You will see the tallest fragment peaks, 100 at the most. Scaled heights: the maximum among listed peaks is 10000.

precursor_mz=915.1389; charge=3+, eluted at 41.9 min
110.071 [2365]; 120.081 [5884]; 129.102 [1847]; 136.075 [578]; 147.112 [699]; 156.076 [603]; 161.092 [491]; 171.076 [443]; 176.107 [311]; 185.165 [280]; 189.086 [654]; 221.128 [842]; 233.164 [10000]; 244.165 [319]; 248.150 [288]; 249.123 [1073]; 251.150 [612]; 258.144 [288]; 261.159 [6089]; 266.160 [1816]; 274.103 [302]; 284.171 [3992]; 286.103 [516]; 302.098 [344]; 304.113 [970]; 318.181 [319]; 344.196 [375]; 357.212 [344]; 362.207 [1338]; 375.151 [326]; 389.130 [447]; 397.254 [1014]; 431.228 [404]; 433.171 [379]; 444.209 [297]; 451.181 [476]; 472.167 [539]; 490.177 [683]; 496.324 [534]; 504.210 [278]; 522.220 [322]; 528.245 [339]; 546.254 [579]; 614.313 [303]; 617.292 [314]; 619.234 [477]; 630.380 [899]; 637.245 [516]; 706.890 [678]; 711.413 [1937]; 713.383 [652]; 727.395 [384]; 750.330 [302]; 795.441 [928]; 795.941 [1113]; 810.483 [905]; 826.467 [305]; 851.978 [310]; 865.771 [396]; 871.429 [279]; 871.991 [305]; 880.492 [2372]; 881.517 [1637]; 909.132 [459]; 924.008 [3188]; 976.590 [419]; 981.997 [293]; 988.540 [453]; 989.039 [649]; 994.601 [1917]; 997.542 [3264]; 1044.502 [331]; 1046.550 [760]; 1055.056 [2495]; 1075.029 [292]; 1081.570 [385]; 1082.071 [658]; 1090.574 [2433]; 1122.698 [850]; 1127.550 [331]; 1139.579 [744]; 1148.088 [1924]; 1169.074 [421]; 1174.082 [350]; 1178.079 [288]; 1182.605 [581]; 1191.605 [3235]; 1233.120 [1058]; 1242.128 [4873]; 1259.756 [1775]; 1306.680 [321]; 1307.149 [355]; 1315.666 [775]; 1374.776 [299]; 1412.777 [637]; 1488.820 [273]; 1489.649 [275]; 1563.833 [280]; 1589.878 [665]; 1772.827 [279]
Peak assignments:
| m/z | ion |
|---|---|
| 110.07 | imm. H |
| 120.08 | imm. F |
| 129.10 | y1-H2O |
| 147.11 | y1 |
| 161.09 | internal TS-CO |
| 171.08 | internal TS-H2O |
| 189.09 | internal TS |
| 221.13 | internal FT-CO |
| 233.16 | a2 |
| 249.12 | internal FT |
| 251.15 | internal IH |
| 258.14 | internal SGI |
| 261.16 | b2 |
| 266.16 | y2-H2O |
| 274.10 | internal SDA |
| 284.17 | y2 |
| 286.10 | internal TSD-H2O |
| 302.10 | internal DAD |
| 304.11 | internal TSD |
| 344.20 | b3-H2O |
| 362.21 | b3 |
| 375.15 | internal TSDA |
| 389.13 | internal SDAD |
| 397.25 | y3 |
| 431.23 | b4-H2O |
| 444.21 | internal ITND |
| 451.18 | internal FTSD |
| 496.32 | y4 |
| 546.25 | b5-H2O |
| 617.29 | b6-H2O |
| 630.38 | y11++ |
| 711.41 | y6 |
| 750.33 | b7 |
| 795.44 | y14++ |
| 795.94 | y14++ isotope |
| 810.48 | y7 |
| 851.98 | y15++ |
| 880.49 | y16++ |
| 881.52 | y8 |
| 909.13 | precursor-H2O+++ |
| 924.01 | y17++ |
| 976.59 | y9-H2O |
| 988.54 | y18-H2O++ |
| 989.04 | y18-H2O++ isotope |
| 994.60 | y9 |
| 997.54 | y18++ |
| 1046.55 | y19-NH3++ |
| 1055.06 | y19++ |
| 1081.57 | y20-H2O++ |
| 1082.07 | y20-NH3++ |
| 1090.57 | y20++ |
| 1122.70 | y10 |
| 1139.58 | y21-NH3++ |
| 1148.09 | y21++ |
| 1174.08 | b22++ |
| 1182.61 | y22-H2O++ |
| 1191.61 | y22++ |
| 1233.12 | y23-H2O++ |
| 1242.13 | y23++ |
| 1259.76 | y11 |
| 1307.15 | y24-NH3++ |
| 1315.67 | y24++ |
| 1374.78 | y12 |
| 1488.82 | y13 |
| 1589.88 | y14 |
Ranked matches:
#1 IFTSDADFSGITNDHKLAVSQVIHK: 99%
Modifications: none
Molecular formula: C122H191N33O39
Theoretical neutral mass: 2742.3977 Da
Mass error: -1.0 ppm
Bond coverage: 23 of 24
Measured neutral mass: 2742.395 Da
Order taken from the database: S20-Q21

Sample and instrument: The protease used was trypsin. The peptides were measured on Q Exactive HF-X.